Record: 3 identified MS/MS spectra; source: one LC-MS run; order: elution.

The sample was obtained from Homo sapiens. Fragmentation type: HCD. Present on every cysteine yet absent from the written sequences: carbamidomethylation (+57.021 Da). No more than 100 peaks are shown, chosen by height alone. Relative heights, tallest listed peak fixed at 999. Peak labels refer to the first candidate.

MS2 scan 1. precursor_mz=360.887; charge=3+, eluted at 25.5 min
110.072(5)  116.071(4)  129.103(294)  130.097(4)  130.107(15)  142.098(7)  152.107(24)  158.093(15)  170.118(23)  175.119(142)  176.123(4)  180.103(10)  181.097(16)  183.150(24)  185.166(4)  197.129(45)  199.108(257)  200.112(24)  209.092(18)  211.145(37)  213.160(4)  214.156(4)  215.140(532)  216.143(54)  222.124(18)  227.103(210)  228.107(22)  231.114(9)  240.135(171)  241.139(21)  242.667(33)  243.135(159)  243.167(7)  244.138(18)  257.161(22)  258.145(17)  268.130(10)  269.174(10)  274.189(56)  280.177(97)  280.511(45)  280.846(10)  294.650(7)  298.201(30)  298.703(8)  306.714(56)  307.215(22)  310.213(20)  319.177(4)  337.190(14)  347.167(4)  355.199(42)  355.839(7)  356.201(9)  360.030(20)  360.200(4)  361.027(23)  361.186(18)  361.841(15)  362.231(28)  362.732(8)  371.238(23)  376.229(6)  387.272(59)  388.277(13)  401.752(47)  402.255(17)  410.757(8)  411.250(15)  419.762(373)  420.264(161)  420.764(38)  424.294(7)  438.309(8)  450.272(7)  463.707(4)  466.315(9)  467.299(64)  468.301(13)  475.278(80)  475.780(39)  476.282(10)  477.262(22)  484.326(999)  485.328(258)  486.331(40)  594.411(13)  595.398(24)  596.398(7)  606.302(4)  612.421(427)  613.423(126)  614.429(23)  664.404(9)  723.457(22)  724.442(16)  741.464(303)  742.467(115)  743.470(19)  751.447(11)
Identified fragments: 175.12 y1, 274.19 y2, 387.27 y3, 484.33 y4, 242.67 y4²⁺, 612.42 y5, 306.71 y5²⁺, 741.46 y6, 371.24 y6²⁺, 419.76 y7²⁺, 280.18 y7³⁺, 243.14 b2, 158.09 y1-NH3, 257.16 y2-NH3, 466.32 y4-H2O, 467.30 y4-NH3, 595.40 y5-NH3, 298.20 y5-NH3²⁺, 723.46 y6-H2O, 724.44 y6-NH3, 410.76 y7-H2O²⁺, 411.25 y7-NH3²⁺, 475.28 y8-H2O²⁺, 215.14 a2, 183.15 internal PL-CO, 185.17 internal LV-CO, 199.11 internal EP-CO, 209.09 internal EP-H2O, 211.15 internal PL, 213.16 internal LV, 227.10 internal EP, 240.14 internal EK-H2O, 258.15 internal EK, 310.21 internal PLV, 337.19 internal PEK-H2O, 355.20 internal PEK, 438.31 internal KPLV, 664.40 internal PEKPLV, 176.12 y1 M+1, 200.11 internal EP-CO M+1, 216.14 a2 M+1, 228.11 internal EP M+1, 241.14 internal EK-H2O M+1, 243.17 y4²⁺ M+1, 244.14 b2 M+1, 280.51 y7³⁺ M+1, 280.85 y7³⁺ M+2, 298.70 y5-NH3²⁺ M+1, 307.22 y5²⁺ M+1, 356.20 internal PEK M+1, 388.28 y3 M+1, 420.26 y7²⁺ M+1, 420.76 y7²⁺ M+2, 468.30 y4-NH3 M+1, 475.78 y8-H2O²⁺ M+1, 476.28 y8-H2O²⁺ M+2, 485.33 y4 M+1, 486.33 y4 M+2, 596.40 y5-NH3 M+1, 613.42 y5 M+1, 614.43 y5 M+2, 742.47 y6 M+1, 743.47 y6 M+2
Proposed sequence: LEPEKPLVR
Certainty: firm
Other possibilities: none
Modifications: none
Molecular formula: C49H85N13O14
Explained intensity: 88%
Cleavages seen: 7 of 8
Residues the ladder does not order: L1-E2

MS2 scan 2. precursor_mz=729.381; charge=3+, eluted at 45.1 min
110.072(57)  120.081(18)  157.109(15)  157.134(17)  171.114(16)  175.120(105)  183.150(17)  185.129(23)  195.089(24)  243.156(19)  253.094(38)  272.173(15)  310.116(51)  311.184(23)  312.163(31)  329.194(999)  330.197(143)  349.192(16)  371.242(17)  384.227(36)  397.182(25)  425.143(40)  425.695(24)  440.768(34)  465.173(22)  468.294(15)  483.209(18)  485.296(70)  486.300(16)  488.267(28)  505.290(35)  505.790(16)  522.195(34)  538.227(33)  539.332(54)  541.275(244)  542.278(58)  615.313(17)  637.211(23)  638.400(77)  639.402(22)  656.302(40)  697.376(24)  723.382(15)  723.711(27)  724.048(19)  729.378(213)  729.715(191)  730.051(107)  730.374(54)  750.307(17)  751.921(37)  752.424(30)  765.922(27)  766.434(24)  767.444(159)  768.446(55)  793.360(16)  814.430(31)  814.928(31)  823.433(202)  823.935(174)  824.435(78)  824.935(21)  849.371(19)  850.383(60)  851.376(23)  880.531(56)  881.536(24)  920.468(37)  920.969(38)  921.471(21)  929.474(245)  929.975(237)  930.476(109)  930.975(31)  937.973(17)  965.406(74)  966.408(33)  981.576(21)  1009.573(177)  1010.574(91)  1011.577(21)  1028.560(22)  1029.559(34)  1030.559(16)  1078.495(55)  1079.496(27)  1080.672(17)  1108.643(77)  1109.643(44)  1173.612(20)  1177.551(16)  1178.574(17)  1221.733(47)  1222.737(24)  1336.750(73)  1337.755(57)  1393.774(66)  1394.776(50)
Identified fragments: 175.12 y1, 329.19 y3, 541.28 y5, 656.30 y6, 793.36 y7, 397.18 y7²⁺, 850.38 y8, 425.70 y8²⁺, 965.41 y9, 483.21 y9²⁺, 1078.50 y10, 468.29 b4, 539.33 b5, 638.40 b6, 767.44 b7, 384.23 b7²⁺, 880.53 b8, 440.77 b8²⁺, 1009.57 b9, 505.29 b9²⁺, 1108.64 b10, 1221.73 b11, 1336.75 b12, 1393.77 b13, 765.92 b14²⁺, 823.43 b15²⁺, 929.47 b17²⁺, 157.11 y1-H2O, 311.18 y3-H2O, 814.43 b15-H2O²⁺, 920.47 b17-H2O²⁺, 981.58 a9, 723.38 parent-H2O³⁺, 723.71 parent-NH3³⁺, 729.38 parent³⁺, 157.13 internal LA-CO, 171.11 internal AV, 185.13 internal LA, 195.09 internal GH, 253.09 internal HD, 310.12 internal DGH, 425.14 internal DGHD, 465.17 internal HDPD, 110.07 immonium H, 330.20 y3 M+1, 505.79 b9²⁺ M+1, 542.28 y5 M+1, 639.40 b6 M+1, 724.05 parent-NH3³⁺ M+1, 729.72 parent³⁺ M+1, 730.05 parent³⁺ M+2, 768.45 b7 M+1, 814.93 b15-H2O²⁺ M+1, 823.94 b15²⁺ M+1, 824.44 b15²⁺ M+2, 824.94 b15²⁺ M+3, 881.54 b8 M+1, 920.97 b17-H2O²⁺ M+1, 921.47 b17-H2O²⁺ M+2, 929.98 b17²⁺ M+1, 930.48 b17²⁺ M+2, 930.98 b17²⁺ M+3, 966.41 y9 M+1, 1010.57 b9 M+1, 1011.58 b9 M+2, 1079.50 y10 M+1, 1109.64 b10 M+1, 1222.74 b11 M+1, 1337.76 b12 M+1, 1394.78 b13 M+1
Proposed sequence: RTPLAVELEVLDGHDPDPGR
Certainty: firm
Other possibilities: none
Modifications: none
Molecular formula: C94H152N28O32
Explained intensity: 88%
Cleavages seen: 14 of 19
Residues the ladder does not order: R1-L4, P16-D17, P18-G19

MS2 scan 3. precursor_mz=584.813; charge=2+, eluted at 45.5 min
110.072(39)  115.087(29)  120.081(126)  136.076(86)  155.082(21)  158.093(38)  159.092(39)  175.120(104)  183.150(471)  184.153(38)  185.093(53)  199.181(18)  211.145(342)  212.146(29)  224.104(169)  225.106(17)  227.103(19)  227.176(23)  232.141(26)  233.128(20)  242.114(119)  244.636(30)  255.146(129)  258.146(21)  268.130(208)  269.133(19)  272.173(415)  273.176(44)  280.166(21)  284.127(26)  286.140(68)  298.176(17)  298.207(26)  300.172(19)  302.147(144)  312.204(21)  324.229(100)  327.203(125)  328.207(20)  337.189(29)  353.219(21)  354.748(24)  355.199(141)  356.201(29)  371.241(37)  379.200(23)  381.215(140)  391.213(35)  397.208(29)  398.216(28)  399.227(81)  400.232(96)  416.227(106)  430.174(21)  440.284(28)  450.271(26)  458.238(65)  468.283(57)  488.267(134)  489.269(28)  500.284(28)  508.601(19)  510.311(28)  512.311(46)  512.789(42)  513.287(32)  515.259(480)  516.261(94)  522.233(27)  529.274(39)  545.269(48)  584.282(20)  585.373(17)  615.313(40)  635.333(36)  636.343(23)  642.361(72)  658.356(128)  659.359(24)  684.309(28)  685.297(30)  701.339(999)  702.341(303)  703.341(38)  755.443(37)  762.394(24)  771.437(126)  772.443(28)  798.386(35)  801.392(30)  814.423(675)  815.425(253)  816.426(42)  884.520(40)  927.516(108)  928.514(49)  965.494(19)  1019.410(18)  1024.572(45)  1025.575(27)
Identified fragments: 175.12 y1, 272.17 y2, 458.24 y4, 515.26 y5, 701.34 y6, 814.42 y7, 927.52 y8, 512.79 y9²⁺, 242.11 b3, 355.20 b4, 468.28 b5, 158.09 y1-NH3, 255.15 y2-NH3, 684.31 y6-NH3, 224.10 b3-H2O, 337.19 b4-H2O, 450.27 b5-H2O, 327.20 a4, 183.15 internal PI-CO, 185.09 internal SP, 199.18 internal II-CO, 211.15 internal PI, 227.10 internal EP, 227.18 internal II, 280.17 internal SPI-H2O, 284.13 internal GEP, 298.18 internal SPI, 300.17 internal IW, 324.23 internal PII, 430.17 internal WGGE, 510.31 internal PIIW, 159.09 immonium W, 184.15 internal PI-CO M+1, 212.15 internal PI M+1, 225.11 b3-H2O M+1, 273.18 y2 M+1, 328.21 a4 M+1, 356.20 b4 M+1, 513.29 y9²⁺ M+1, 516.26 y5 M+1, 702.34 y6 M+1, 703.34 y6 M+2, 815.43 y7 M+1, 816.43 y7 M+2, 928.51 y8 M+1
Proposed sequence: GSPIIWGGEPR
Certainty: firm
Other possibilities: none
Modifications: none
Molecular formula: C53H81N15O15
Explained intensity: 69%
Cleavages seen: 8 of 10
Residues the ladder does not order: G1-S2, G8-E9